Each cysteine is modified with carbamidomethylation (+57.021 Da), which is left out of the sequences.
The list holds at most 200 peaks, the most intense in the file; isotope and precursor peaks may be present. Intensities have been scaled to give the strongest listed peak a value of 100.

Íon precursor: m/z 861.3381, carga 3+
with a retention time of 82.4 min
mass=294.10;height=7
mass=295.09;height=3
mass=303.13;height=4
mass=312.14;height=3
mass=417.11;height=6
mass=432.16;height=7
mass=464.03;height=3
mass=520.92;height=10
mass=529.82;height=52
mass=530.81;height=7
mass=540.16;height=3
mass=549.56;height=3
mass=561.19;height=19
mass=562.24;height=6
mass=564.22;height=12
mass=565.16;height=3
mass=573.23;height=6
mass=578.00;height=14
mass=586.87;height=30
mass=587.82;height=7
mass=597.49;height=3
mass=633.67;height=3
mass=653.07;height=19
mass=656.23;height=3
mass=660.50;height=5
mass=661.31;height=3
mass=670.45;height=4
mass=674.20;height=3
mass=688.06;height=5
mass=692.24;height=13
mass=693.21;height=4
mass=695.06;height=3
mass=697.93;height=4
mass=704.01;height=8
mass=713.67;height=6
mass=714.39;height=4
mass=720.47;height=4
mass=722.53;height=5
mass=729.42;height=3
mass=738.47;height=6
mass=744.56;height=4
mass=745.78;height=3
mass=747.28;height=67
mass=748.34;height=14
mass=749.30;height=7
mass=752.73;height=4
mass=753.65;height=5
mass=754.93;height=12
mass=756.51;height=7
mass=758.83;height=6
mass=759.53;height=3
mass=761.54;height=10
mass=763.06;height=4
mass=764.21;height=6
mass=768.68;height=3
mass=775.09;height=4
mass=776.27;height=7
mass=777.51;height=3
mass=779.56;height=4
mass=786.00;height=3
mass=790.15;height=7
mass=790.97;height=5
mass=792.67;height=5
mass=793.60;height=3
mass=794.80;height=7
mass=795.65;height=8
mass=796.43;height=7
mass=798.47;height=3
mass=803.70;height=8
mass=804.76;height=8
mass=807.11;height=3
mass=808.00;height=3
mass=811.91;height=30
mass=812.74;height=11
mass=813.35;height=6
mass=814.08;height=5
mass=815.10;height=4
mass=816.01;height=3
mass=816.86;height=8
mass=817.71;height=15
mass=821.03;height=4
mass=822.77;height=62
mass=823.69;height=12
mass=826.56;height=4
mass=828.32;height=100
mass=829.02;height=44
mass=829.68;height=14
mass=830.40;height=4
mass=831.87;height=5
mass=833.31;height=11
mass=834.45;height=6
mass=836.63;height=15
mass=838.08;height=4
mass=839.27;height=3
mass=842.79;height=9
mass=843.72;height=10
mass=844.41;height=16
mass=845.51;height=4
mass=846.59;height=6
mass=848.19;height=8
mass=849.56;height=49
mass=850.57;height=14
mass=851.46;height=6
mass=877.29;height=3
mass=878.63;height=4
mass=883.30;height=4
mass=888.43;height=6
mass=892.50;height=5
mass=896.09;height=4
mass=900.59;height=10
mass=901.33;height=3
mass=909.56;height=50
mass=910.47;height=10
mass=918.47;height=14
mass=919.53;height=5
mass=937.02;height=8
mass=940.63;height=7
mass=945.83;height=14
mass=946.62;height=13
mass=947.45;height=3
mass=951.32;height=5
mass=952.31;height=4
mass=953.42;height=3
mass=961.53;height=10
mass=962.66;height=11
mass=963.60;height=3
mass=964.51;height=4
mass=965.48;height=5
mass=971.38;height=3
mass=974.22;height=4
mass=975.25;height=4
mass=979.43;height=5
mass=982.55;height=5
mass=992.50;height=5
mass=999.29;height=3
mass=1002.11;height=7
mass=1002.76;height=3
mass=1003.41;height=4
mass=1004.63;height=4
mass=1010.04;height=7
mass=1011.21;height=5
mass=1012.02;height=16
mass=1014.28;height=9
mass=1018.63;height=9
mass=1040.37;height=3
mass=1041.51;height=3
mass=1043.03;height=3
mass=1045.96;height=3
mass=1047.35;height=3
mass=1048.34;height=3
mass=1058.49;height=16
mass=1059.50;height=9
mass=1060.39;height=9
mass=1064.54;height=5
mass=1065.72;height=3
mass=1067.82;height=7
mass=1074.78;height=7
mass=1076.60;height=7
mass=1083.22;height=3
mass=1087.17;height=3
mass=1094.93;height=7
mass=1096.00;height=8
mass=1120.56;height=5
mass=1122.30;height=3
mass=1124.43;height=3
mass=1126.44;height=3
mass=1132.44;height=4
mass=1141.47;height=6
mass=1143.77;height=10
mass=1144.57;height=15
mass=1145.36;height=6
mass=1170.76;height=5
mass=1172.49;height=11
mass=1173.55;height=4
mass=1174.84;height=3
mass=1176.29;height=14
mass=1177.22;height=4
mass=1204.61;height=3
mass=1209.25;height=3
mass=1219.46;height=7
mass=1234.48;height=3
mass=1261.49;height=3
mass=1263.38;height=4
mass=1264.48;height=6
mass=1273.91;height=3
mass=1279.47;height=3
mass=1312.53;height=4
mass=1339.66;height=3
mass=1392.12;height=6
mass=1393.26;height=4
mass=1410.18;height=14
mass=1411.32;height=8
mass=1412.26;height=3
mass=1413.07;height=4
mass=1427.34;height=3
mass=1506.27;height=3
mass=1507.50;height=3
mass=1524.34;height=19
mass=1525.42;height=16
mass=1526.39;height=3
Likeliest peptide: GDEDFQS(+79.97)DSDSFNPTLWEEQR
Confidence: high
Alternative assignments: GDEDFQSDS(+79.97)DSFNPTLWEEQR - very low
Modifications: phosphorylation on S7 | Chemical formula: C106H149N28O46P | Error: +0.2 ppm | Protein match: Leucine-rich repeat-containing protein 7 (Lrrc7, Q80TE7) | Residues: 433-453 | Order not shown by the fragments: G1-D4, S7-D8, S11-F12, T15-L16, Q20-R21
Fragment ions, taking the likeliest candidate: 303.13 y2, 417.11 b4, 432.16 y3, 529.82 y8^2+, 561.19 y4, 562.24 y4 M+1, 564.22 b5, 565.16 b5 M+1, 586.87 y9^2+, 692.24 b6, 693.21 b6 M+1, 747.28 y5, 748.34 y5 M+1, 761.54 y12^2+, 828.32 parent-H3PO4^3+, 909.56 b16-H2O^2+, 918.47 b16^2+, 937.02 y15-H2O^2+, 945.83 y15^2+, 961.53 y7, 962.66 b17-H3PO4^2+, 974.22 b8, 1058.49 y8, 1059.50 y8 M+1, 1172.49 y9, 1173.55 y9 M+1, 1176.29 b10, 1177.22 b10 M+1, 1524.34 b13, 1525.42 b13 M+1

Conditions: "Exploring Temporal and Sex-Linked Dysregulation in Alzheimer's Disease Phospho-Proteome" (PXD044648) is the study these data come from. Material from Mus musculus was analysed. Recorded for this sample: material: hippocampus; time: 9 months of age; extract: TiO2-enriched phosphopeptides. Peptides were generated by digestion with trypsin. The instrument was LTQ Orbitrap Elite, and the fragmentation method was CID. Expect fragment mass errors of up to 0.5 m/z.